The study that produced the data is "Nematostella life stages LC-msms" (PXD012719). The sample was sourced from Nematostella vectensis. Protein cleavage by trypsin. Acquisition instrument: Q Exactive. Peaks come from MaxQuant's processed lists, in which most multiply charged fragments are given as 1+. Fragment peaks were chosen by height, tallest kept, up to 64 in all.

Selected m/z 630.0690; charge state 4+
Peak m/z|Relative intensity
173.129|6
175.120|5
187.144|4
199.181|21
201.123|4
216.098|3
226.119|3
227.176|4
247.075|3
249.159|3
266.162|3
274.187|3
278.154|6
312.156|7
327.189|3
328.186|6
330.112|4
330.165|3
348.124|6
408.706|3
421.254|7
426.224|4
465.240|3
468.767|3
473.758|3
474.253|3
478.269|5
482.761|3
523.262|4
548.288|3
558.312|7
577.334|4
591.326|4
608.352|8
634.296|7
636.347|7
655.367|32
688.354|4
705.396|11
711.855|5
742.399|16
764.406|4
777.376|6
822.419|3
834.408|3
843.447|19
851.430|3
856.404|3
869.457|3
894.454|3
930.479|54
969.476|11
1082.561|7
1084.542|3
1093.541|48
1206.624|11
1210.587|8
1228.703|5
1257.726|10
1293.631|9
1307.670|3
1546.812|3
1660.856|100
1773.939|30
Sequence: HKEQLQSLMDTLYSTSPHFVR - 99%
Modifications: none; Formula: C111H173N31O34S; Explained intensity: 54%; Backbone bonds with an ion: 18 of 20; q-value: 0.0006; Source protein: Myosin motor domain-containing protein (NEMVEDRAFT_v1g4553, A7RUF9); Taxon: Nematostella vectensis; Neutral mass: 2516.247 Da
Annotated peaks: y8 (930.479), y9 (1093.541), y5 (655.367), y7 (843.447), y6 (742.399), y10 (1206.624), b11-H2O (1293.631), b10 (1210.587), a5 (608.352), int DTL-H2O (312.156), b5 (636.347), y4 (558.312), y3 (421.254), int SL-CO (173.129), y5 2+ (328.186), int MDT (348.124), y13 2+ (777.376), y1 (175.120), y12 2+ (711.855), b4 (523.262), b6 (764.406), int MDT-H2O (330.112), b7 2+ (426.224), int SL (201.123), b7 (851.430), b8-H2O 2+ (473.758), int MD (247.075), b7-NH3 (834.408), b9 2+ (548.288), b8-NH3 2+ (474.253), y2 (274.187), int QS (216.098), b8 2+ (482.761), b2 (266.162), int DTL (330.165), y11 (1307.670)